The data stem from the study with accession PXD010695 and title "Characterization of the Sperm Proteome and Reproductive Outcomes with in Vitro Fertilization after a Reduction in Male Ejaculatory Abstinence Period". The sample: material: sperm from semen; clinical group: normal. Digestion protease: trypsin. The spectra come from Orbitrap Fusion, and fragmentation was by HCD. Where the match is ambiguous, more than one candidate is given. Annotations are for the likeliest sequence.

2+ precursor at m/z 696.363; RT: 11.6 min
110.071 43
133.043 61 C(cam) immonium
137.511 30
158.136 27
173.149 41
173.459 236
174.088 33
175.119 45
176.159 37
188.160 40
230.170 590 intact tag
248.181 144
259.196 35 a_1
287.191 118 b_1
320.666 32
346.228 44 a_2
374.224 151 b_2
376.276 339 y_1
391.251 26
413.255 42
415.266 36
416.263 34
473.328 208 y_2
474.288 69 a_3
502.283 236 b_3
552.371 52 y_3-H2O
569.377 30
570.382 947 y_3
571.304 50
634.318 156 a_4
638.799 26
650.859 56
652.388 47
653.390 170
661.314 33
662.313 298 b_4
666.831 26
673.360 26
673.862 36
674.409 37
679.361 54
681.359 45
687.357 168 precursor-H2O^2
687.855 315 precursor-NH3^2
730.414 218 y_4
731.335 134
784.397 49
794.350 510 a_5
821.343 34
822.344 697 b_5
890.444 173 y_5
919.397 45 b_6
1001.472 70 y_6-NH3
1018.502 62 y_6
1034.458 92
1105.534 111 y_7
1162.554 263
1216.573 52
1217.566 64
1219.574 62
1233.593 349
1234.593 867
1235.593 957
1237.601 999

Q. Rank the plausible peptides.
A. [+229.1629]-GSQC[+57.0215]C[+57.0215]PPK[+229.1629]
Confidence: high
Competing matches: none close

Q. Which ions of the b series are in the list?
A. b1, b2, b3, b4, b5 and b6.

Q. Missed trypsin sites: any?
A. Count: 0.

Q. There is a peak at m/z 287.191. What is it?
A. The peak at m/z 287.191 belongs to b_1, i.e. the first residue (G), charge 1+.